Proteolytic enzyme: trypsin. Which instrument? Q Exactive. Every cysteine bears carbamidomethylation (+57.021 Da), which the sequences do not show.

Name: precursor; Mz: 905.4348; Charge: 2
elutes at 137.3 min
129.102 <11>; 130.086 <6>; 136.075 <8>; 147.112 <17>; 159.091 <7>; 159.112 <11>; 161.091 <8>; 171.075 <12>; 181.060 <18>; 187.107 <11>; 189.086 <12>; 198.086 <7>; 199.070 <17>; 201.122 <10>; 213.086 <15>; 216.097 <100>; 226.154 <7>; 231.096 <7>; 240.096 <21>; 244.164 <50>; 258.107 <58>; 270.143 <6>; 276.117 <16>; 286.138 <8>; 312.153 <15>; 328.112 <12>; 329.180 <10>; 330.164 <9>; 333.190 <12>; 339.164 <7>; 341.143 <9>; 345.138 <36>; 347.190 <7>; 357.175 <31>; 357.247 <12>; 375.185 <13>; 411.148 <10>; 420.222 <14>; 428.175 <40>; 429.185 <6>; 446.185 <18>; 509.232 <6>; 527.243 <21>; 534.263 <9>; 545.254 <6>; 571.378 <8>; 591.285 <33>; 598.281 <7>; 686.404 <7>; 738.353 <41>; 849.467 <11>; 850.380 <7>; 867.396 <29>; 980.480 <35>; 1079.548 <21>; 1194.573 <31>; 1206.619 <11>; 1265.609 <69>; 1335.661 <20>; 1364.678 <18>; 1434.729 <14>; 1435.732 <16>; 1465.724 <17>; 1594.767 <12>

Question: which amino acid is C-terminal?
Lysine, i.e. K.

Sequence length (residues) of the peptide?
Its length is 16 residues.

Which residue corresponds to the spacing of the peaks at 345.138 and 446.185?
The interval measures 101.047 and matches threonine (T), residue mass 101.048.

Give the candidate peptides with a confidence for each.
SQETVADVLEFGNSWK
Probability: 0.99
Alternative assignments: none

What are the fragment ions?
b(2)+ = 216.097, y(11)+ = 1265.609, internal-QE = 258.107, y(6)+ = 738.353, b(4)-H2O+ = 428.175, b(3)+ = 345.138, y(8)+ = 980.480, y(5)+ = 591.285, y(10)+ = 1194.573, y(7)+ = 867.396, y(9)+ = 1079.548, internal-QE-H2O = 240.096, b(5)-H2O+ = 527.243, b(4)+ = 446.185, y(12)+ = 1364.678, b(2)-NH3+ = 199.070, y(1)+ = 147.112, y(13)+ = 1465.724, internal-ET-H2O = 213.086, internal-ETV-H2O = 312.153, y(3)+ = 420.222, y(2)+ = 333.190, b(3)-NH3+ = 328.112, y(14)+ = 1594.767, y(1)-H2O+ = 129.102, internal-TV = 201.122, y(4)+ = 534.263, internal-ETV = 330.164, internal-VAD = 286.138, internal-ET = 231.096, b(2)-H2O+ = 198.086, b(6)-H2O+ = 598.281, imm. W = 159.091, b(5)+ = 545.254, y(1)-NH3+ = 130.086